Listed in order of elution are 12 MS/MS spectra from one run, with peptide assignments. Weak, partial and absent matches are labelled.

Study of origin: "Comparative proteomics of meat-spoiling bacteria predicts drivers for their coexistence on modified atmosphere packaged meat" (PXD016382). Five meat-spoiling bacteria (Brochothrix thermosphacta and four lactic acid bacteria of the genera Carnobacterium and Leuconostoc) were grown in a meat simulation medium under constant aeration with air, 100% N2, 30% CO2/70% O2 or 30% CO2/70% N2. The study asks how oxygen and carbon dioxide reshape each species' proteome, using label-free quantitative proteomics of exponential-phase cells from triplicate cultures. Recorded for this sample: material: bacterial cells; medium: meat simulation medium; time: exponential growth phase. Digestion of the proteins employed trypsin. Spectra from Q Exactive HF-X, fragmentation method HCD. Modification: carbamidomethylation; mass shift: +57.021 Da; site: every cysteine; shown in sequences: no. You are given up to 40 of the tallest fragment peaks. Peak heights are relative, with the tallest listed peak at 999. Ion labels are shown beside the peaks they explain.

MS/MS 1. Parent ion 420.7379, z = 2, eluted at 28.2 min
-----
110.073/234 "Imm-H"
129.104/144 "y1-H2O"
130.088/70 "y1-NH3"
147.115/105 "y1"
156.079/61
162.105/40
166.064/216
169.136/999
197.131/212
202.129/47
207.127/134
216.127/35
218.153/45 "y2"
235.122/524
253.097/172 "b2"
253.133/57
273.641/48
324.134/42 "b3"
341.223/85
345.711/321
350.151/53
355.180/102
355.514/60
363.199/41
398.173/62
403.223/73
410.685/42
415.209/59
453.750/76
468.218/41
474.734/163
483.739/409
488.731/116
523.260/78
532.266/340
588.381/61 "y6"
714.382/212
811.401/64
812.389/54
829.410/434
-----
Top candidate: DHAVSIAK
Est. probability: 55%

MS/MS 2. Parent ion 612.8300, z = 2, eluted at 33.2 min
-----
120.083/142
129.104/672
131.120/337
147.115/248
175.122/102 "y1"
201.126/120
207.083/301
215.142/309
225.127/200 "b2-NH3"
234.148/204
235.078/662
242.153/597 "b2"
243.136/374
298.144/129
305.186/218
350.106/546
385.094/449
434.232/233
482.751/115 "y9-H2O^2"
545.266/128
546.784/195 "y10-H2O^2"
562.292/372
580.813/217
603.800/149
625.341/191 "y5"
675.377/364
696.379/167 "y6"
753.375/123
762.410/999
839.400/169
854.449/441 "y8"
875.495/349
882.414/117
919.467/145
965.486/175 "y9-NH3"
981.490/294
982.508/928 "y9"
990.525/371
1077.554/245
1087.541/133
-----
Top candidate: IQQGTASLSYR picked at isotope +1
Est. probability: 99%
Theoretical neutral mass: 1222.6306 Da

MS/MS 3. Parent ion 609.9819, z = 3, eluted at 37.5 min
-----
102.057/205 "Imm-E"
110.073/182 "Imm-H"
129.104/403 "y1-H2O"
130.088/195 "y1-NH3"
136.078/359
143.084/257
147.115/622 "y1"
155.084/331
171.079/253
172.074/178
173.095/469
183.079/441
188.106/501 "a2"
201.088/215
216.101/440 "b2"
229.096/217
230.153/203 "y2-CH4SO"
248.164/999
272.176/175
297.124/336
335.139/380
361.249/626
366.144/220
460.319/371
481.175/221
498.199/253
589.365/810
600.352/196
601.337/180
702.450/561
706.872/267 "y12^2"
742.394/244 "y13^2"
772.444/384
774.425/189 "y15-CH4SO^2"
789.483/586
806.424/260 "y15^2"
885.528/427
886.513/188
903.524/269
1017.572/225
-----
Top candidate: NTGAAGENVHVILQEM[+15.9949]K picked at isotope +1
Est. probability: 75%

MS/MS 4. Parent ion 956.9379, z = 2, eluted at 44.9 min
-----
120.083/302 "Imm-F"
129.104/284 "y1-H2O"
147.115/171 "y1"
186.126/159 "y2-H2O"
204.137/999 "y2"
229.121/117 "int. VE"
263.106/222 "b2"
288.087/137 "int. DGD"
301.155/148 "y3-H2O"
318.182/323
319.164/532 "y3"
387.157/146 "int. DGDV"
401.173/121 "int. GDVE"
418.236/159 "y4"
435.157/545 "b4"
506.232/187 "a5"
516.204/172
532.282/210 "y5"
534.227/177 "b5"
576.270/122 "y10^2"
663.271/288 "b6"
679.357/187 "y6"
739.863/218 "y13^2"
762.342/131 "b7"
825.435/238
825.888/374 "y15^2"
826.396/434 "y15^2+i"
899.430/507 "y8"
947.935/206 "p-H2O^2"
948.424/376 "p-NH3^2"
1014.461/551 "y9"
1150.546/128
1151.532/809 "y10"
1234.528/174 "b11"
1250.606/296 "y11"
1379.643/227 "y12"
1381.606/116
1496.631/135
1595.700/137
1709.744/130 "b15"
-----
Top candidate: FDGDVEVHDGYFNVN[+0.9840]GK
Est. probability: 95%
Theoretical neutral mass: 1911.8275 Da

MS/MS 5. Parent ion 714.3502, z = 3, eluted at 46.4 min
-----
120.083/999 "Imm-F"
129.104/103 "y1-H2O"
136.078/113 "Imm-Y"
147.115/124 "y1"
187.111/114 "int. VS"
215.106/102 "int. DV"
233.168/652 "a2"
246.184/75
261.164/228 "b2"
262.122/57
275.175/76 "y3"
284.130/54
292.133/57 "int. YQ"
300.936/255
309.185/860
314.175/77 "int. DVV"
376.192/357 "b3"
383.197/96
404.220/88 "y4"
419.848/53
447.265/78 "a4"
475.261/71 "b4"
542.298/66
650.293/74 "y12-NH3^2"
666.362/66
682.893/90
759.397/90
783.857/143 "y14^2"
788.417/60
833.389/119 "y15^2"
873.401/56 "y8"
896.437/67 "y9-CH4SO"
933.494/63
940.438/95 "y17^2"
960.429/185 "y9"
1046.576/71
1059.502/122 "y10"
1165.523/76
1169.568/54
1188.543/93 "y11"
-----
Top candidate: FLDVVSYQEVSNM[+15.9949]AHEGAK picked at isotope +1
Est. probability: 98%
Theoretical neutral mass: 2138.9943 Da

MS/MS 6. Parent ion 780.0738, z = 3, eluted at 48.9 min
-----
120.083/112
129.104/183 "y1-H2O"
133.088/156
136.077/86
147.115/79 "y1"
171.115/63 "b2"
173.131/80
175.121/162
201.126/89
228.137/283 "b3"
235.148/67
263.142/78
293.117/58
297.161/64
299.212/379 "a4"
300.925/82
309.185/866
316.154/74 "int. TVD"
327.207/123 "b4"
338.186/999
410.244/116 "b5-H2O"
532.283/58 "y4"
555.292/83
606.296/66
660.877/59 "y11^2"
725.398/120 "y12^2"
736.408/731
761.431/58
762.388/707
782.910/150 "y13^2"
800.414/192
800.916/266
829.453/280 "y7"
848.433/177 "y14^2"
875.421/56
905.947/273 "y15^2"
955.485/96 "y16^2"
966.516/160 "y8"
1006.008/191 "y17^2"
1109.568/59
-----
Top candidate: LGGVTVDMN[+0.9840]EIQIHPTVQQEK picked at isotope +1
Est. probability: 90%
Theoretical neutral mass: 2336.1682 Da

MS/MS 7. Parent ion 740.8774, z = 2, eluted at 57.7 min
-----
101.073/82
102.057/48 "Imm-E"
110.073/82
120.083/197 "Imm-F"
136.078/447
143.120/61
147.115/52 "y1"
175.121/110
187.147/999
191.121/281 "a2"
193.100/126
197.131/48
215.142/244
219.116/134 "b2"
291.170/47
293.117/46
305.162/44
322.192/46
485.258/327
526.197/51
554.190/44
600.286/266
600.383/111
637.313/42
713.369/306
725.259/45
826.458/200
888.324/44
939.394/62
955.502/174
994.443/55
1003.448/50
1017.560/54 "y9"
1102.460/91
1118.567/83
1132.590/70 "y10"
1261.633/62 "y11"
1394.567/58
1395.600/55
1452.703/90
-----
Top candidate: AFEDGSELEELLK picked at isotope +1
Est. probability: 85%
Theoretical neutral mass: 1478.7141 Da

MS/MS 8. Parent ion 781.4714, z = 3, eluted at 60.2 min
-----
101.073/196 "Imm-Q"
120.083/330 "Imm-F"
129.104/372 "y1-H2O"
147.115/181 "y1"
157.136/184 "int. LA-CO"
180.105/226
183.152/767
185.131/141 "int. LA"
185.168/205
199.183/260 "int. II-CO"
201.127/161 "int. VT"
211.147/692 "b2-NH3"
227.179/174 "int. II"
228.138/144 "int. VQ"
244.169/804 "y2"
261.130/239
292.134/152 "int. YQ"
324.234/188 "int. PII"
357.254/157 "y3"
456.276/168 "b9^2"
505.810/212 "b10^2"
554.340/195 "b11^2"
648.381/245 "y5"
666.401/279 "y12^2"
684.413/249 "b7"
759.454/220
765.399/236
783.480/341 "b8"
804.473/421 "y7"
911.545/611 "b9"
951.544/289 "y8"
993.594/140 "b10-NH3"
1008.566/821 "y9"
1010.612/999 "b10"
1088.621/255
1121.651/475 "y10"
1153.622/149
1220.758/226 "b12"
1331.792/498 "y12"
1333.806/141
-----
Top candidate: KVTLANGVQVPIIGFGVYQIPK picked at isotope +1
Est. probability: 99%
Theoretical neutral mass: 2340.3569 Da

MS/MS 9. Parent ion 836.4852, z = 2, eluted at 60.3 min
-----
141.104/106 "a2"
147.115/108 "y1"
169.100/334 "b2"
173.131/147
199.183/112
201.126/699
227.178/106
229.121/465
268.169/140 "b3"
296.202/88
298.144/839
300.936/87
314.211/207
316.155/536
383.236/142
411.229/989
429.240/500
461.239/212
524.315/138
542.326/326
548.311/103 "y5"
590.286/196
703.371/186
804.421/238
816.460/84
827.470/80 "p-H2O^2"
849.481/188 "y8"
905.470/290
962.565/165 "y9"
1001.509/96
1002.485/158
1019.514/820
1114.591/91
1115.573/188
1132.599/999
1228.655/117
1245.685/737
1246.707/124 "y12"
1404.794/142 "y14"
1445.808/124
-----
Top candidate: PAVGTGNLLSTISNSLK
Est. probability: 90%
Theoretical neutral mass: 1670.9203 Da | Termini: one end was not made by the enzyme

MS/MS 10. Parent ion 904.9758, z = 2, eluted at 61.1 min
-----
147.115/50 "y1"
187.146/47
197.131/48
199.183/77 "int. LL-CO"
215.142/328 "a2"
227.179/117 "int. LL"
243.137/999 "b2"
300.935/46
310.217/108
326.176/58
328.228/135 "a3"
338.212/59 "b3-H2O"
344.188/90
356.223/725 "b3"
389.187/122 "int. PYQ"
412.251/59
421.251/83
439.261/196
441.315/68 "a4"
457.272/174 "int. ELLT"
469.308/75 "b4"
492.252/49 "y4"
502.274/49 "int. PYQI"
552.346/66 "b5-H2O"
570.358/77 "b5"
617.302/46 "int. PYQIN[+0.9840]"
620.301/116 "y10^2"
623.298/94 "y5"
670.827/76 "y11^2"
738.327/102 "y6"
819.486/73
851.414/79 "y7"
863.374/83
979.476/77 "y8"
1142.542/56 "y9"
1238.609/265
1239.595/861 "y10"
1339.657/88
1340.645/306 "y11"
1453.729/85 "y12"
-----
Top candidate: IELLTPYQIN[+0.9840]MDMVK
Est. probability: 99%
Theoretical neutral mass: 1807.9100 Da

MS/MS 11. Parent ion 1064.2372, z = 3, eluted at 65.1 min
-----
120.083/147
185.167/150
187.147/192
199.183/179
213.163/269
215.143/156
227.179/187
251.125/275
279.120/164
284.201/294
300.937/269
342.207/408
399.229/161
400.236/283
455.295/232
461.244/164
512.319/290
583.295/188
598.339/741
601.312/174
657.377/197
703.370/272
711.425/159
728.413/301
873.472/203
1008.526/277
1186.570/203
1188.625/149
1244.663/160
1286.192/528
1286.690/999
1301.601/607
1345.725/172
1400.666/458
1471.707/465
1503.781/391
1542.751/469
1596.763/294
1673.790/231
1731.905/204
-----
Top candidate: unknown

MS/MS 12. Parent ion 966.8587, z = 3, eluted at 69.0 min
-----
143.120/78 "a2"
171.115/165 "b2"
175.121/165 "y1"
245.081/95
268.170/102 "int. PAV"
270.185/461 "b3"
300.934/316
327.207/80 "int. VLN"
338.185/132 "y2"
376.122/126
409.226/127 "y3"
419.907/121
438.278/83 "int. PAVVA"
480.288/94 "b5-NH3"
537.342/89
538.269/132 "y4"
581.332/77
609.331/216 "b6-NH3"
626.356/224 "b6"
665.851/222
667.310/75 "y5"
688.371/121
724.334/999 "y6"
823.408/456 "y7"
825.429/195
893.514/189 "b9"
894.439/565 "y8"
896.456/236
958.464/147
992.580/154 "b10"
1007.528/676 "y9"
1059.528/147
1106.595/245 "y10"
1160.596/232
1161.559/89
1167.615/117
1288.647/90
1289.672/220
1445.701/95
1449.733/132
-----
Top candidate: GIVLNEPAVVAIDTTNGQVLAVGEEAYR
Est. probability: 70%
Not ruled out: GIVLNEPAVVAVDTATNQVLAVGEEAYR [15%]
Another sequence also explains some of the peaks.